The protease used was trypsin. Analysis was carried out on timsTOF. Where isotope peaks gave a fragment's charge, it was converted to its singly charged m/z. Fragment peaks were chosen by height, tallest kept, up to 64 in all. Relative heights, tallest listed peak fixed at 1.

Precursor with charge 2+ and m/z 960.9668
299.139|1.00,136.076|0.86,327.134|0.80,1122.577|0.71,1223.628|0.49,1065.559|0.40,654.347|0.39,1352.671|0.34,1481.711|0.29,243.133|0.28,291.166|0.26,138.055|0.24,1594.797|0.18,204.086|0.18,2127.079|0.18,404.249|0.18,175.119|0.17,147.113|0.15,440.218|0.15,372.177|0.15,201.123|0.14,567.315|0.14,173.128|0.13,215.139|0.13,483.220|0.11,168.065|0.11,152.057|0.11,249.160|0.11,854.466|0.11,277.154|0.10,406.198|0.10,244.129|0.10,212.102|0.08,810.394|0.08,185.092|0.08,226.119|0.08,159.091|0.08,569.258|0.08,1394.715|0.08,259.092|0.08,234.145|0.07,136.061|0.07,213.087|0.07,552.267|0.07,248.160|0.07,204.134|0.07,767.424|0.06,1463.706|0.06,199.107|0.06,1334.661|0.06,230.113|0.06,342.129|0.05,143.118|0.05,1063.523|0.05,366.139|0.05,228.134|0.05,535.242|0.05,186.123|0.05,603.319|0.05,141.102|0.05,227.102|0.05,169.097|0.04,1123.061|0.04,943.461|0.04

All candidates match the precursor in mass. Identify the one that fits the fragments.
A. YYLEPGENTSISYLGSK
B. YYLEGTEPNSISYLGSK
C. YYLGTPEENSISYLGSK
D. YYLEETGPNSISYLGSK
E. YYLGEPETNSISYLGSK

The answer is D, YYLEETGPNSISYLGSK. The number of matched b and y ions is 14 for A, 15 for B, 12 for C, 17 for D and 12 for E.

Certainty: 0.99
Peak assignments: 136.076: imm. Y; 147.113: y1; 173.128: SI-CO internal; 201.123: SI internal; 212.102: PN internal; 215.139: LE-CO internal; 234.145: y2; 243.133: LE internal; 249.160: YL-CO internal; 259.092: EE internal; 277.154: YL internal; 291.166: y3; 299.139: a2; 327.134: b2; 372.177: LEE internal; 404.249: y4; 406.198: YLE internal; 440.218: b3; 535.242: YLEE internal; 567.315: y5; 569.258: b4; 603.319: y12-H2O++; 654.347: y6; 767.424: y7; 854.466: y8; 1065.559: y10; 1122.577: y11; 1223.628: y12; 1334.661: y13-H2O; 1352.671: y13; 1463.706: y14-H2O; 1481.711: y14; 1594.797: y15